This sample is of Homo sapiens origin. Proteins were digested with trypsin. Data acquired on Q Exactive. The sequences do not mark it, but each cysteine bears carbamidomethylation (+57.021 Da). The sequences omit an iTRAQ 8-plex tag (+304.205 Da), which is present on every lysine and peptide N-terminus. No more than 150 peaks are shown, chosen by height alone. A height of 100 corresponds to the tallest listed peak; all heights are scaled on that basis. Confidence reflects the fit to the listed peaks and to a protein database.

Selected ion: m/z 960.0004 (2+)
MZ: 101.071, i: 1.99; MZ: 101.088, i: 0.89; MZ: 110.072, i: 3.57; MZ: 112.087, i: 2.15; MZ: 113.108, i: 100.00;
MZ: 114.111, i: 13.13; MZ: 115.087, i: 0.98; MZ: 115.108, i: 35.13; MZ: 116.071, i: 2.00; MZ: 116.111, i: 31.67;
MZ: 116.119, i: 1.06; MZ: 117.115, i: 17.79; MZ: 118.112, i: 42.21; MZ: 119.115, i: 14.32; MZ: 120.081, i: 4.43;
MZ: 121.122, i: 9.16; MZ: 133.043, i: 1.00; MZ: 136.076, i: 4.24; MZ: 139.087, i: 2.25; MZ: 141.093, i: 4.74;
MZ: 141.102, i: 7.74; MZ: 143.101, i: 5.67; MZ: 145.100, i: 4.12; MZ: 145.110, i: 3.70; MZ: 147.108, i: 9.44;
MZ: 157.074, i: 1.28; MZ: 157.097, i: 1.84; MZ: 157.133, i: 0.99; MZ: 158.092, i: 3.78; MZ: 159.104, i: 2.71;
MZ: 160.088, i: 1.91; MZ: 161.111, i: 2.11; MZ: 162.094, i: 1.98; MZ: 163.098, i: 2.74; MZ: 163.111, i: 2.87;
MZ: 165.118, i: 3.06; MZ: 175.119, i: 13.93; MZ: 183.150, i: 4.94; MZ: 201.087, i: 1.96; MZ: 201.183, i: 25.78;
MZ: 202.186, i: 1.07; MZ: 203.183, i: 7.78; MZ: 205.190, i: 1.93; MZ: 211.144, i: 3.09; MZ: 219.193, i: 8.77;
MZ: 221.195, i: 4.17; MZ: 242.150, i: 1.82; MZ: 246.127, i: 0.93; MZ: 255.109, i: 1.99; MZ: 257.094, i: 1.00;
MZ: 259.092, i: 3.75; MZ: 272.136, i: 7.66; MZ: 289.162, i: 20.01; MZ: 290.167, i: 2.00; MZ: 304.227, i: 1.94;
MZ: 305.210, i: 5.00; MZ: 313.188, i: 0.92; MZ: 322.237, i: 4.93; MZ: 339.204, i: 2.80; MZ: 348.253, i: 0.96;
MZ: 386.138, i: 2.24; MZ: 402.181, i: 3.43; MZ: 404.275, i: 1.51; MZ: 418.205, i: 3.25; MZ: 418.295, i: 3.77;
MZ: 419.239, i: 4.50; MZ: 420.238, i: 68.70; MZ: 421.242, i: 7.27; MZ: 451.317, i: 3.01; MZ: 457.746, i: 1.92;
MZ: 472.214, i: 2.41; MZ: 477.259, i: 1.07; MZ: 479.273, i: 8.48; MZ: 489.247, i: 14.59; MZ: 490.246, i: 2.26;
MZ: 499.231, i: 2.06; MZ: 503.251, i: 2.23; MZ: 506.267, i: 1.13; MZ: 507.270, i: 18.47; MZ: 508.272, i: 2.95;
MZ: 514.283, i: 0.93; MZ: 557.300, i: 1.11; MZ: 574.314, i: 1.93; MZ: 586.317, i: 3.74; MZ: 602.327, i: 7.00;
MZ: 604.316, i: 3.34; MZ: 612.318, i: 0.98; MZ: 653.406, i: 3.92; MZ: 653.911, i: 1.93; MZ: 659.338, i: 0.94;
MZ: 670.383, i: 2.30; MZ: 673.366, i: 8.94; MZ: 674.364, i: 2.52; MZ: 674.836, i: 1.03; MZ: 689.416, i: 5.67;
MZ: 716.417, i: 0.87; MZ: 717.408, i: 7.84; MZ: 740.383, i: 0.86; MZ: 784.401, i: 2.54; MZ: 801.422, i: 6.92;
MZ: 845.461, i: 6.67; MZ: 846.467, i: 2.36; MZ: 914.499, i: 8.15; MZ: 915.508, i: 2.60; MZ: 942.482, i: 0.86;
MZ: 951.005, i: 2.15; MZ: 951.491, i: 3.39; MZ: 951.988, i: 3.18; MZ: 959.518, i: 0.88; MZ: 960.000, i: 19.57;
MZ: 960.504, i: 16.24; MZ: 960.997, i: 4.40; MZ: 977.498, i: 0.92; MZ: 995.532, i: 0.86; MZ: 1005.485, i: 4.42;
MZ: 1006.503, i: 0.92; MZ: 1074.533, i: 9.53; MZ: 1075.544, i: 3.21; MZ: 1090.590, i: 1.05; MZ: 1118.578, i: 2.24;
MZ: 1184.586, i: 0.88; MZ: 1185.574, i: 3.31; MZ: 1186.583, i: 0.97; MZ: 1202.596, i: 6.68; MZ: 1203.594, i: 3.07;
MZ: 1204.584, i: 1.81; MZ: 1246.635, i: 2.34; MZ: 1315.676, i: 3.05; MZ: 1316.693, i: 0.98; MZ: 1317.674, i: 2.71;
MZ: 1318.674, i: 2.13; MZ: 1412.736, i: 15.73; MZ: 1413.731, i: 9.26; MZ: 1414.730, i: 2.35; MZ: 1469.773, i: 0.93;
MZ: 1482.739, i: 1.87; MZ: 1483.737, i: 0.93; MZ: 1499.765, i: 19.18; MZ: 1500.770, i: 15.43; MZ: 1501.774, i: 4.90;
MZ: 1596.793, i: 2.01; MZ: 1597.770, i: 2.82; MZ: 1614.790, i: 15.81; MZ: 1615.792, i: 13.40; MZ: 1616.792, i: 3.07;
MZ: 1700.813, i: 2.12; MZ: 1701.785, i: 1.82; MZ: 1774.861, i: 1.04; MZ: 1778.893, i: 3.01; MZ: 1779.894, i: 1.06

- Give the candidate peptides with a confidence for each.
  DSPIQCIQAIAENR
Estimated probability: 0.99

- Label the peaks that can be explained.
  101.07 (imm(Q)), 112.09 (imm(R-NH3)), 113.11 (reporter), 114.11 (reporter), 115.11 (reporter), 116.11 (reporter), 116.12 (reporter), 117.12 (reporter), 118.11 (reporter), 119.12 (reporter), 121.12 (reporter), 133.04 (imm(C(cam))), 158.09 (y1-NH3+), 175.12 (y1+), 183.15 (internal PI-CO), 201.09 (internal AE), 211.14 (internal PI), 242.15 (internal IQ), 272.14 (y2-NH3+), 289.16 (y2+), 290.17 (y2+ isotope), 305.21 (cleaved tag), 313.19 (internal IQA), 339.20 (internal PIQ), 402.18 (internal IQC), 418.21 (y3+), 420.24 (b1+), 421.24 (b1+ isotope), 472.21 (y4-NH3+), 479.27 (a2+), 489.25 (y4+), 490.25 (y4+ isotope), 499.23 (internal PIQC), 507.27 (b2+), 508.27 (b2+ isotope), 586.32 (b3-H2O+), 602.33 (y5+), 604.32 (b3+), 612.32 (internal PIQCI), 673.37 (y6+), 674.36 (y6+ isotope), 689.42 (a4+), 717.41 (b4+), 784.40 (y7-NH3+), 801.42 (y7+), 845.46 (b5+), 846.47 (b5+ isotope), 914.50 (y8+), 915.51 (y8+ isotope), 951.01 (parent-H2O++), 951.49 (parent-NH3++), 951.99 (parent-NH3++ isotope), 960.00 (parent++), 960.50 (parent++ isotope), 977.50 (a6+), 1005.49 (b6+), 1074.53 (y9+), 1075.54 (y9+ isotope), 1090.59 (a7+), 1118.58 (b7+), 1184.59 (y10-H2O+), 1185.57 (y10-NH3+), 1186.58 (y10-NH3+ isotope), 1202.60 (y10+), 1203.59 (y10+ isotope), 1246.64 (b8+), 1315.68 (y11+), 1317.67 (b9+), 1318.67 (b9+ isotope), 1412.74 (y12+), 1413.73 (y12+ isotope), 1414.73 (y12+ 2nd isotope), 1482.74 (y13-NH3+), 1483.74 (y13-NH3+ isotope), 1499.77 (y13+), 1500.77 (y13+ isotope), 1501.77 (y13+ 2nd isotope)

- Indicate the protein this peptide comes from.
  Lactotransferrin (LTF, P02788), residues 59 to 72.

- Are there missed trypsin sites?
  Count: 0.

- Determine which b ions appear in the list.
  b1, b2, b3, b4, b5, b6, b7, b8 and b9.

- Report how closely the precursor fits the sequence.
  We calculate m/z 960.0015, so the error is -1.2 ppm.